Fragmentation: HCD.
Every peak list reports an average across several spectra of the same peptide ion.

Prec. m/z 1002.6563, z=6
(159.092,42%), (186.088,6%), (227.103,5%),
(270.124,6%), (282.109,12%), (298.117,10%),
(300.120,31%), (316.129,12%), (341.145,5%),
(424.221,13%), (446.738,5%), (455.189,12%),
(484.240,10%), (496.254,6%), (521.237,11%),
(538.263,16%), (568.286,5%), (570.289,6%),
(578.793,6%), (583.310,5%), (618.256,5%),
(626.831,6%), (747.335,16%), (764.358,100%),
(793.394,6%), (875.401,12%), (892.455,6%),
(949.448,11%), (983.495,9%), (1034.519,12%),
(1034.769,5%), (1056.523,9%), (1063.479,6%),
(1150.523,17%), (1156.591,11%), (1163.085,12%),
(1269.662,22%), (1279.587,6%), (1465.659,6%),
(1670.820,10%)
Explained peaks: 424.221 [y3+], 538.263 [y4+], 764.358 [y6+], 949.448 [y8+], 1063.479 [y9+], 1150.523 [y10+], 1279.587 [y11+], 1465.659 [y12+], 186.088 [b2+], 568.286 [b5+], 793.394 [b7+], 892.455 [b8+], 446.738 [b8++], 1156.591 [b10+], 578.793 [b10++], 1269.662 [b11+], 1163.085 [b20++], 521.237 [y4-NH3+], 747.335 [y6-NH3+], 875.401 [y7-NH3+], 570.289 [b10-NH3++], 626.831 [b11-NH3++], 227.103 [internal EP], 282.109 [internal PSD-H2O], 298.117 [internal EW-H2O], 300.120 [internal PSD], 316.129 [internal EW], 341.145 [internal PEN], 455.189 [internal PENN], 484.240 [internal PSDIA], 496.254 [internal KGFY], 583.310 [internal PSDIAV], 618.256 [internal PENNY], 159.092 [W immonium]
Possible identities:
1. GQPREPQVYTLPPSREEMTKNQVSLTC[Carbamidomethyl]LVKGFYPSDIAVEWESNGQPENNYK [high]
Modifications: carbamidomethylation on C27
Elemental formula: C264H405N71O86S2
Theoretical neutral mass: 6009.8942 Da
Order taken from the database: G1-Q2, P3-E5, P6-Q7, Y9-T10, P12-K20, N21-E40, G45-Q46, P47-E48, N50-K52